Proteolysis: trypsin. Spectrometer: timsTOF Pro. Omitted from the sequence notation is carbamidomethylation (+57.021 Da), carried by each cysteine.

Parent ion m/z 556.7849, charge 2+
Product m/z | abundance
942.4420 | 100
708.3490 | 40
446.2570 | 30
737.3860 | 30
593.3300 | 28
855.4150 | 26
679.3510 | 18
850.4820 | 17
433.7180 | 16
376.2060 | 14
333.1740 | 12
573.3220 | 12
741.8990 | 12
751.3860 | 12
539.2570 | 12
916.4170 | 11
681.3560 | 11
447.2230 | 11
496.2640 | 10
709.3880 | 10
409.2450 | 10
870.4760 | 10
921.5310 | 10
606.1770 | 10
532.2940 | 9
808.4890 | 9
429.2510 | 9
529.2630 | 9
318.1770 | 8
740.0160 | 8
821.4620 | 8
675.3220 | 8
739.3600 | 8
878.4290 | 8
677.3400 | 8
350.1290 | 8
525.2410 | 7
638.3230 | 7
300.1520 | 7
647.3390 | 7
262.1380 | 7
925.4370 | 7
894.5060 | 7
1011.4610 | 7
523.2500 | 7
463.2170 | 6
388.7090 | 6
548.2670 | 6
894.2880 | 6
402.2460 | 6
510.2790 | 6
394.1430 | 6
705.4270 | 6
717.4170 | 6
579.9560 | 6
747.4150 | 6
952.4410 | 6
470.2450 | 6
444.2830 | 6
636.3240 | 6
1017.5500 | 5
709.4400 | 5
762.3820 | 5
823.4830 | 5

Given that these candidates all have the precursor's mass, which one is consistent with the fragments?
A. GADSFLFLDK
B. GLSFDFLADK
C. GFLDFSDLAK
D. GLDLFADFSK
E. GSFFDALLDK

B = GLSFDFLADK. Count of matched b and y ions: 1 for A, 7 for B, 2 for C, 1 for D and 1 for E.

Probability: 99%
Fragment matches: 262.1380 -> y_2; 333.1740 -> y_3; 446.2570 -> y_4; 593.3300 -> y_5; 708.3490 -> y_6; 855.4150 -> y_7; 942.4420 -> y_8; 463.2170 -> y_8-NH3++; 762.3820 -> b_7-H2O; 548.2670 -> precursor-NH3++; 300.1520 -> int LAD; 350.1290 -> int SFD; 447.2230 -> int DFLA; 523.2500 -> int FDFL